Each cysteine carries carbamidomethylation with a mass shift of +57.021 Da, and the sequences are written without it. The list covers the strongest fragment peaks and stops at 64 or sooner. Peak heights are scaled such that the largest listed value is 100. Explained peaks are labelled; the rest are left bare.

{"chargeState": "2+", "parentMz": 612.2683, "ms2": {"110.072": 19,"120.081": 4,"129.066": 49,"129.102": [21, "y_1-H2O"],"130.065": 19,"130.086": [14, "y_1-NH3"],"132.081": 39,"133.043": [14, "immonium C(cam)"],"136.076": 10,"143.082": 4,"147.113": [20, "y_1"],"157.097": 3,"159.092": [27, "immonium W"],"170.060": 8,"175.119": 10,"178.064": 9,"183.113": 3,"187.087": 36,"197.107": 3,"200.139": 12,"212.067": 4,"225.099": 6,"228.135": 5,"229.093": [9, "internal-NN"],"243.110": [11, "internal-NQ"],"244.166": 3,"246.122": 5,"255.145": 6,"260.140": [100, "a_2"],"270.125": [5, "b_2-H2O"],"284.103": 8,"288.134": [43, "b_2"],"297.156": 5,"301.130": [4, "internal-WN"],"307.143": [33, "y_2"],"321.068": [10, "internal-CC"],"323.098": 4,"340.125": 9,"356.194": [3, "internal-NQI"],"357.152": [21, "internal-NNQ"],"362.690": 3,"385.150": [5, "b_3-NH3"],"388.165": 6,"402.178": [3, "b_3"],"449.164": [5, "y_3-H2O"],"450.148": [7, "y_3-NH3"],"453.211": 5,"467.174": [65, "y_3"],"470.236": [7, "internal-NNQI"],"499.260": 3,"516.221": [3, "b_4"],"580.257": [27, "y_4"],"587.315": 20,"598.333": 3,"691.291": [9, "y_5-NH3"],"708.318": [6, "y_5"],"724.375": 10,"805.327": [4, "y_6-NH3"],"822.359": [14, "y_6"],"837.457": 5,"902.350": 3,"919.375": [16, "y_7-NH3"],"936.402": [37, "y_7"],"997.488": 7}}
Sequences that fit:
1. TWNNQICCK (99%)
Mods: only the fixed ones
Precursor error: -0.2 ppm
Neutral mass: 1222.522 Da
Order not shown by the fragments: T1-W2

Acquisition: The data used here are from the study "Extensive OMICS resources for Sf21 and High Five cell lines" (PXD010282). The study's record names Spodoptera frugiperda and Trichoplusia ni. Digest: trypsin. Fragments with a clear isotope pattern were recalculated as singly charged ions.